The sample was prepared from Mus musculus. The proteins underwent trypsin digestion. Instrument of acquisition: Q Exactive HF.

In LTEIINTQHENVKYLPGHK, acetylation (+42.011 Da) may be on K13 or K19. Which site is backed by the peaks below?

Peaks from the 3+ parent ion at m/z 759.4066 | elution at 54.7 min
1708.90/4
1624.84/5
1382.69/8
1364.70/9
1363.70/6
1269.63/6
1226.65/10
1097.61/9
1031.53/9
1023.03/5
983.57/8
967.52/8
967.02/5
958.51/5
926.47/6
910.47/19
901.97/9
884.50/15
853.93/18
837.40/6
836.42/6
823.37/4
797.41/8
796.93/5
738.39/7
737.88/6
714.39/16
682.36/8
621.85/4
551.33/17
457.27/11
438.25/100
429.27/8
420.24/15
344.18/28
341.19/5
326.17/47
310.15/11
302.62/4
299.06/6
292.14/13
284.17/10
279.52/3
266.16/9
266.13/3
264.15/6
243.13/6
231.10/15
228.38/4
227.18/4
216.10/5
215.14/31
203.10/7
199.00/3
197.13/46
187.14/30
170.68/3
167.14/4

K13 bears the modification, and the peptide is LTEIINTQHENVK(ac)YLPGHK. The fragment evidence, y4 at 438.25, y5 at 551.33 and y6 at 714.39, agrees with K13 but not with K19.

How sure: confident
Assigned peaks: {"y4": 438.25, "b3-18": 326.17, "b2-18": 197.13, "b2": 215.14, "a2": 187.14, "b3": 344.18, "y15^2": 910.47, "y14^2": 853.93, "y5": 551.33, "y6": 714.39, "internal TE": 231.10, "y7": 884.50, "y4-18": 420.24, "internal PGH": 292.14, "b4": 457.27, "y2": 284.17, "y10": 1226.65, "y2-18": 266.16, "y17^2": 1031.53, "y11 13C": 1364.70, "y15-17^2": 901.97, "y9": 1097.61, "a4": 429.27, "y16^2 13C": 967.52, "y11^2": 682.36, "y8": 983.57, "y12-17^2 13C": 738.39, "internal TE-28": 203.10, "y11": 1363.70, "y12-17^2": 737.88, "internal EI": 243.13, "y3": 341.19, "y16^2": 967.02, "y16-17^2": 958.51, "internal NT": 216.10, "y17-17^2": 1023.03, "internal II": 227.18, "internal QH": 266.13}